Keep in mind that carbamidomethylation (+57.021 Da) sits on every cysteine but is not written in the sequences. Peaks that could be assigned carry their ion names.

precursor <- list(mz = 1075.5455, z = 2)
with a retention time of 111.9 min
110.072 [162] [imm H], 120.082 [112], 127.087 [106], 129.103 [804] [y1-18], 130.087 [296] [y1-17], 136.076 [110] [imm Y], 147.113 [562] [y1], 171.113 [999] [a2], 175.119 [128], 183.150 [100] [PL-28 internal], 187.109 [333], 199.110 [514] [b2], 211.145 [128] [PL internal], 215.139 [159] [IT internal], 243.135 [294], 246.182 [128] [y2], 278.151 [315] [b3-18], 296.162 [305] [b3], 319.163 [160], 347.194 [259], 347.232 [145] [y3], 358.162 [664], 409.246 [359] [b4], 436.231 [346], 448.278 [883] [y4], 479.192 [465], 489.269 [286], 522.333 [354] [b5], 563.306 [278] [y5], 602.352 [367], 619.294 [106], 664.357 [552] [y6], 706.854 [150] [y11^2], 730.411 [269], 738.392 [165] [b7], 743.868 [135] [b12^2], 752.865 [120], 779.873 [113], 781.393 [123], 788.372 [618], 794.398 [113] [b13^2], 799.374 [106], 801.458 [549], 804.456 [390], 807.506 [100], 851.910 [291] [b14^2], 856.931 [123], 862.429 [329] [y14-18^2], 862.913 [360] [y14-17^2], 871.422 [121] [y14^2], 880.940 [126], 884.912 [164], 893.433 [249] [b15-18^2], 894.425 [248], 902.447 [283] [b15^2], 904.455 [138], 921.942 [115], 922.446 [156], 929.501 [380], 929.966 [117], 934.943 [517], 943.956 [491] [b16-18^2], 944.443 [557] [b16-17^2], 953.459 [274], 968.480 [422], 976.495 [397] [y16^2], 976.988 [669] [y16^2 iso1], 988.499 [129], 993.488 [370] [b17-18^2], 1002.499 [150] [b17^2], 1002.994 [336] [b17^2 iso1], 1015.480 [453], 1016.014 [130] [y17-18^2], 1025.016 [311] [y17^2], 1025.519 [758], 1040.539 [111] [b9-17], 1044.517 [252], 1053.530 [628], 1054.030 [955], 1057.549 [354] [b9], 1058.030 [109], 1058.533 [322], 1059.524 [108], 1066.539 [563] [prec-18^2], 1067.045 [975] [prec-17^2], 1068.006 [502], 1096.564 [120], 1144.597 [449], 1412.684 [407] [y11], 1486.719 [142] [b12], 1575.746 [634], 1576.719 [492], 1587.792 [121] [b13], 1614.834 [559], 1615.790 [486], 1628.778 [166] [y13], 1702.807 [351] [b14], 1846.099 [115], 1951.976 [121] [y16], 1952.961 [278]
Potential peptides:
1. TPPLITDYREYHTDTTVK | confident
Calculated mass: 2149.0691 Da
Cleavages seen: 13 of 17
Order not fixed by the main ion series: T6-D7, Y8-R9, E10-H12

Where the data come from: Species sampled: Homo sapiens. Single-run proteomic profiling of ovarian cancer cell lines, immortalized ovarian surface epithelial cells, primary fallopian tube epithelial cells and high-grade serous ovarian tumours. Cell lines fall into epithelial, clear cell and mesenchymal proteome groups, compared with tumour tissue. The digest was prepared with trypsin. Fragmentation | HCD.